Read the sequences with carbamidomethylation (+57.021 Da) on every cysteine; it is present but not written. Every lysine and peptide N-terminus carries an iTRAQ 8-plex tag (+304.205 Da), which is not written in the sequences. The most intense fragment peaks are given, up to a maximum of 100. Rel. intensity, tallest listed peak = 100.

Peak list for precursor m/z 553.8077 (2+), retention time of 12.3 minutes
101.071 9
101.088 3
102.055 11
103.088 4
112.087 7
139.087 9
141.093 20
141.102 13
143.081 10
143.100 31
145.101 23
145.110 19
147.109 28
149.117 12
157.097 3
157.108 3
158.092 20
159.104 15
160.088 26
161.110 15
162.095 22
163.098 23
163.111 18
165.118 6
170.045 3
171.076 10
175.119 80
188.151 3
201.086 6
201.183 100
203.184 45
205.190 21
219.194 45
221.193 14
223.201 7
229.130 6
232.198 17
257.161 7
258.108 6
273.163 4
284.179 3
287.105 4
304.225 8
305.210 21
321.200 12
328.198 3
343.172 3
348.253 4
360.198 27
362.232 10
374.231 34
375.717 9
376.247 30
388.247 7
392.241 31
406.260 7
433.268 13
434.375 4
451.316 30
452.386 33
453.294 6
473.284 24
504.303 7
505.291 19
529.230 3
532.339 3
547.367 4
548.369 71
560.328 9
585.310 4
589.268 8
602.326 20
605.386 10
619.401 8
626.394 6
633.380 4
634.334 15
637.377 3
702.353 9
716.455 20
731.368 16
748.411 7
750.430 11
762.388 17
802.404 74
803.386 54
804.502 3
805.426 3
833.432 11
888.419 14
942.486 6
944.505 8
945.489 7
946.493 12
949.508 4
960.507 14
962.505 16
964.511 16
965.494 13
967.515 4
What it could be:
- AEEQAVR (0.95)
Modified residues: only the fixed ones
Elemental formula: C39[13C]7H79N14[15N]O16
Error: -2.3 ppm
Share of listed intensity explained: 20%
Backbone bonds with an ion: 6 of 6
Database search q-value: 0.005
From protein: Plectin (PLEC, Q15149)
Fragment assignments:
m/z 101.07: imm(Q)
m/z 102.06: imm(E)
m/z 112.09: imm(R-NH3)
m/z 157.11: y1-H2O+
m/z 158.09: y1-NH3+
m/z 175.12: y1+
m/z 257.16: y2-NH3+
m/z 305.21: intact tag
m/z 328.20: y3-NH3+
m/z 348.25: a1+
m/z 376.25: b1+
m/z 473.28: y4+
m/z 505.29: b2+
m/z 602.33: y5+
m/z 634.33: b3+
m/z 731.37: y6+
m/z 762.39: b4+
m/z 833.43: b5+

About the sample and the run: The sample was obtained from Homo sapiens. Sample details: material: uterosacral ligament connective tissue. Peptides were generated by digestion with trypsin. The instrument was Q Exactive.